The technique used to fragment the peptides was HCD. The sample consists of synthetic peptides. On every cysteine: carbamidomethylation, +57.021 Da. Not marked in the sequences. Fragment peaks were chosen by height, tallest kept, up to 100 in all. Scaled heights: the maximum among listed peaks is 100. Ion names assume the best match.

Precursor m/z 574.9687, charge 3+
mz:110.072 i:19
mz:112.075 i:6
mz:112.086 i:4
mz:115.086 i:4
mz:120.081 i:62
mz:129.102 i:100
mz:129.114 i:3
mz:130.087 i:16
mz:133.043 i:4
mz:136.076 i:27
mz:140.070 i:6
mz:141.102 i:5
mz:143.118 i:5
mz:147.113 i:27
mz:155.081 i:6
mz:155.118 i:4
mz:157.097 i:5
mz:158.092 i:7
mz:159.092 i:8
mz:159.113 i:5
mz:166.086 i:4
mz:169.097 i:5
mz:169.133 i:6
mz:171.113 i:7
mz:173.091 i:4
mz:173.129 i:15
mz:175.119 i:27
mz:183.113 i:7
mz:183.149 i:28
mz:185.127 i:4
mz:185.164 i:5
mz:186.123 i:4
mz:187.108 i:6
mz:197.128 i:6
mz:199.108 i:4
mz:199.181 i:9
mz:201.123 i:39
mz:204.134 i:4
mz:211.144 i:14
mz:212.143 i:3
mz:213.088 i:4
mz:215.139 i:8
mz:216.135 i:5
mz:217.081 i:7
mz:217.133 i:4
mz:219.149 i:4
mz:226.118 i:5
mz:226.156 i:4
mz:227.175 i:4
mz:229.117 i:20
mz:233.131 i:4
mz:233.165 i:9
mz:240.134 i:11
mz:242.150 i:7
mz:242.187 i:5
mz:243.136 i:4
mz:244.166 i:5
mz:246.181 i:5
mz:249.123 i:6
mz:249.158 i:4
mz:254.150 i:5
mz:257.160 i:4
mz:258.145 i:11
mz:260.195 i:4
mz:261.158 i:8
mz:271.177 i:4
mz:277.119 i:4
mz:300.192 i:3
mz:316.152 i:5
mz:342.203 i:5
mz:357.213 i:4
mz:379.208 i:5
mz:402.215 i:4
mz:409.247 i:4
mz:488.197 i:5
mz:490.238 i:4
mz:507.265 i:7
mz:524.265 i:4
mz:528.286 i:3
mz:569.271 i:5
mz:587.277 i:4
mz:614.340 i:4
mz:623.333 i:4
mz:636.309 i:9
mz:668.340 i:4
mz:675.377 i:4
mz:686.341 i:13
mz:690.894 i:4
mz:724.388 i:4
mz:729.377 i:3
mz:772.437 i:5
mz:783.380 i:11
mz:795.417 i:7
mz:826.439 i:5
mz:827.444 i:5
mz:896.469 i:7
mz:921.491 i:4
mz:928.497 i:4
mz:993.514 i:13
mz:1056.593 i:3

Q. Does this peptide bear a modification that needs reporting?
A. No reportable modification.

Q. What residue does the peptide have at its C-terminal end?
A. Lysine (K).

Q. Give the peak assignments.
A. 147.11: y1, 246.18: y2, 409.25: y3, 524.27: y4, 623.33: y5, 724.39: y6, 795.42: y7, 587.28: b6, 686.34: b7, 129.10: y1-H2O, 130.09: y1-NH3, 226.12: b2-NH3, 569.27: b6-H2O, 668.34: b7-H2O, 136.08: immonium Y

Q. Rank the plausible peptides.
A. KNDAASVLEATVDYVK - 99%

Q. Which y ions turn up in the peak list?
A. y1, y2, y3, y4, y5, y6 and y7.

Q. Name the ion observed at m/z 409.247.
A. m/z: 409.247 | Ion: y3 | Description: the last 3 residues (YVK), charge 1+